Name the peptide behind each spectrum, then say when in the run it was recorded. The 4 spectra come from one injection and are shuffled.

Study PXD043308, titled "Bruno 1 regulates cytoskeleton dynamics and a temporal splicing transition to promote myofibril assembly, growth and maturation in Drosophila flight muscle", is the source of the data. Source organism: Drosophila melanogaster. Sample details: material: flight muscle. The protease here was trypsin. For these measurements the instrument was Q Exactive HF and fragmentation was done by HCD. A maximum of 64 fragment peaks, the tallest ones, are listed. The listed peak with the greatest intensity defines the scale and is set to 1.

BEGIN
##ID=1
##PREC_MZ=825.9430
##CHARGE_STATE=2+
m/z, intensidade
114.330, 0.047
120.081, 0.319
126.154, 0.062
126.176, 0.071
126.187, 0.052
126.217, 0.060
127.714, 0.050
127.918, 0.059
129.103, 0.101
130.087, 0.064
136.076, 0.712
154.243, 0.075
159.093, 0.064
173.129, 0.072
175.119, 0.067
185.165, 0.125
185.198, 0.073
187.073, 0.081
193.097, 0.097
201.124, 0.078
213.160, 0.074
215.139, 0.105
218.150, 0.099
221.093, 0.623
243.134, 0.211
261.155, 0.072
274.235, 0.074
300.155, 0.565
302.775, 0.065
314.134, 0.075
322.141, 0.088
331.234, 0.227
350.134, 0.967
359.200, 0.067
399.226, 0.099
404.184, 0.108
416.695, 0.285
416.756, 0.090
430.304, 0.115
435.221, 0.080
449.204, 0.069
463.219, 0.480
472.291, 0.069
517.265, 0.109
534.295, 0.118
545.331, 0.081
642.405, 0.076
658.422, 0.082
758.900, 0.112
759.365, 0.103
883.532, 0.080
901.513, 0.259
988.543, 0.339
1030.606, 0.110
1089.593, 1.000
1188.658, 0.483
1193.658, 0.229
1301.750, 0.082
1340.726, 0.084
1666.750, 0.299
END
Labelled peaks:
  129.103 y(1)-H2O
  130.087 y(1)-NH3
  136.076 imm Y
  159.093 imm W
  185.165 int LV-CO
  187.073 int GE
  193.097 a(2)
  201.124 y(2)-NH3
  213.160 int LV
  215.139 int EL-CO
  218.150 y(2)
  221.093 b(2)
  243.134 int EL
  300.155 int GEL
  322.141 a(3)
  331.234 y(3)
  350.134 b(3)
  399.226 int GELV
  430.304 y(4)
  463.219 b(4)
  545.331 y(5)
  658.422 y(6)
  901.513 y(8)
  988.543 y(9)
  1089.593 y(10)
  1188.658 y(11)
  1301.750 y(12)
Putative peptide: YGELVTSGWIDVLAK
ID confidence: very strong
RT (min): 74.6

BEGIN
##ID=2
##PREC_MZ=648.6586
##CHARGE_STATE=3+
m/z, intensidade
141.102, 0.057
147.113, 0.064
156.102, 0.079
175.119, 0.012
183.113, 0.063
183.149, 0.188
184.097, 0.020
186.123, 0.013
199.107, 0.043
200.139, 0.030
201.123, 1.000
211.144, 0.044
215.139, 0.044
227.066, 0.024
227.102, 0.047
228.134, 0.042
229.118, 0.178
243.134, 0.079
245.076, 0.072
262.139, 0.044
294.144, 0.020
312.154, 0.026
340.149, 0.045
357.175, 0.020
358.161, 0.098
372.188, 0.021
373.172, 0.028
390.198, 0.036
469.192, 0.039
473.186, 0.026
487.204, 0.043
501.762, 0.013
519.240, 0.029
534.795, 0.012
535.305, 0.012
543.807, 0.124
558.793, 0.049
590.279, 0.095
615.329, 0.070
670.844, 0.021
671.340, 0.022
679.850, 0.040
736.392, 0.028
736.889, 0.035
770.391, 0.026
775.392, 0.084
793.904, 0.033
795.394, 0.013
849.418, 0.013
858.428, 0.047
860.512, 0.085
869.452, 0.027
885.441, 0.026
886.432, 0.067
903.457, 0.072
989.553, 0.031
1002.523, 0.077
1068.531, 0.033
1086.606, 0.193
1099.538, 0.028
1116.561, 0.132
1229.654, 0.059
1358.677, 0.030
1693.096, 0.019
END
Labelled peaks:
  147.113 y(1)
  200.139 int LN-CO
  201.123 a(2)
  215.139 int IE-CO
  227.066 int ED-H2O
  228.134 int LN
  229.118 b(2)
  243.134 int IE
  245.076 int ED
  262.139 y(2)
  340.149 b(3)-H2O
  357.175 int ELN
  358.161 b(3)
  372.188 y(3)-H2O
  373.172 y(3)-NH3
  390.198 y(3)
  473.186 b(4)
  487.204 int EDLE
  501.762 y(8) 2+
  519.240 y(4)
  558.793 y(9) 2+
  590.279 y(5)
  615.329 y(10) 2+
  670.844 y(11)-H2O 2+
  671.340 y(11)-NH3 2+
  679.850 y(11) 2+
  736.392 y(12) 2+
  736.889 y(12) 2+ M+1
  775.392 y(6)
  793.904 y(13) 2+
  849.418 y(14)-H2O 2+
  858.428 y(14) 2+
  885.441 y(7)-H2O
  886.432 y(7)-NH3
  903.457 y(7)
  1002.523 y(8)
  1099.538 y(9)-NH3
  1116.561 y(9)
  1229.654 y(10)
  1358.677 y(11)
Putative peptide: DIEDLELNVQK[+57.0215]AEQDK
ID confidence: strong
RT (min): 58.4

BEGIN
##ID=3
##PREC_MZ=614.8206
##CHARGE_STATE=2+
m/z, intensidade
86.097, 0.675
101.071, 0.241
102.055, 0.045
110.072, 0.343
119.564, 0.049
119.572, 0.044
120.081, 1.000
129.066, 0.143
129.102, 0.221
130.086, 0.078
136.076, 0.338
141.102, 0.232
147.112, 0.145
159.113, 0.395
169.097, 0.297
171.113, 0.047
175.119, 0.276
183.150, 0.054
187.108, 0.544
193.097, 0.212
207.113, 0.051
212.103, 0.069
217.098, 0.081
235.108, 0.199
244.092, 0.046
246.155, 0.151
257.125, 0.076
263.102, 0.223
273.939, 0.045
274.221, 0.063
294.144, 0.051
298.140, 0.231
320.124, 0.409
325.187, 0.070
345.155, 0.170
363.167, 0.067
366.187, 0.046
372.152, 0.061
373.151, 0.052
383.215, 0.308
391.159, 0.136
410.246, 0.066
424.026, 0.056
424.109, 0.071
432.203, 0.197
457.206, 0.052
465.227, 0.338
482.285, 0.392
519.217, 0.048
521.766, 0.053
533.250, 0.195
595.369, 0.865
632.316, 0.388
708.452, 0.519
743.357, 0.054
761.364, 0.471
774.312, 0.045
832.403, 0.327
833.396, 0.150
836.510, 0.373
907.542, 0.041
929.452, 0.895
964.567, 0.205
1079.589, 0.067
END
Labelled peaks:
  86.097 imm L/I
  102.055 imm E
  159.113 a(2)
  169.097 b(2)-H2O
  175.119 y(1)
  187.108 b(2)
  298.140 int PAE
  432.203 y(3)
  465.227 y(8) 2+
  521.766 y(9) 2+
  533.250 y(4)
  632.316 y(5)
  743.357 y(6)-H2O
  761.364 y(6)
  832.403 y(7)
  929.452 y(8)
Putative peptide: SVLPAEVTPC[+57.0215]R
ID confidence: very strong
RT (min): 47.4

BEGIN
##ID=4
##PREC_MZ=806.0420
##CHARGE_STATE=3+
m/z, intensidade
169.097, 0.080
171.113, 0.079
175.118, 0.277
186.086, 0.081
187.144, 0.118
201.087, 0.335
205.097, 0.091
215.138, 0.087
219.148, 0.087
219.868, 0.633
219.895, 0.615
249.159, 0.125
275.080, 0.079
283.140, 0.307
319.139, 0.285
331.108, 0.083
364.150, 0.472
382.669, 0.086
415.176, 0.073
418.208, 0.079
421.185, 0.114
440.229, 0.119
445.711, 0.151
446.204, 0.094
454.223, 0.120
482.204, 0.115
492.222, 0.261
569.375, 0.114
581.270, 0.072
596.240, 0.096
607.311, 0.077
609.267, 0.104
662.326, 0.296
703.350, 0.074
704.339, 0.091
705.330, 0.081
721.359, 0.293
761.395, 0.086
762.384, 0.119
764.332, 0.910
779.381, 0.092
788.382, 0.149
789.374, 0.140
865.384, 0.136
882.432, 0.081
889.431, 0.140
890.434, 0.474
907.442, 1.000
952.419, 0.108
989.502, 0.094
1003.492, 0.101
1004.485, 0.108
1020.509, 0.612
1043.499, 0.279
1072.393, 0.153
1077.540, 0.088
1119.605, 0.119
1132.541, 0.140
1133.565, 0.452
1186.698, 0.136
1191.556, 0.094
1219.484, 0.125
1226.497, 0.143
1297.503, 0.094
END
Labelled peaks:
  283.140 int PAN
  319.139 y(2)
  382.669 y(6) 2+
  445.711 b(7)-NH3 2+
  446.204 int PANY
  454.223 b(7) 2+
  482.204 y(3)
  596.240 y(4)
  607.311 b(5)
  609.267 int PANYY
  703.350 b(6)-H2O
  704.339 b(6)-NH3
  721.359 b(6)
  764.332 y(6)
  865.384 y(7)
  889.431 b(7)-H2O
  907.442 b(7)
  952.419 y(8)
  1003.492 b(8)-NH3
  1020.509 b(8)
  1119.605 b(9)
  1226.497 y(10)
  1297.503 y(11)
Putative peptide: QLHDINWIVANC[+57.0215]STPANYYH
ID confidence: very strong
RT (min): 62.6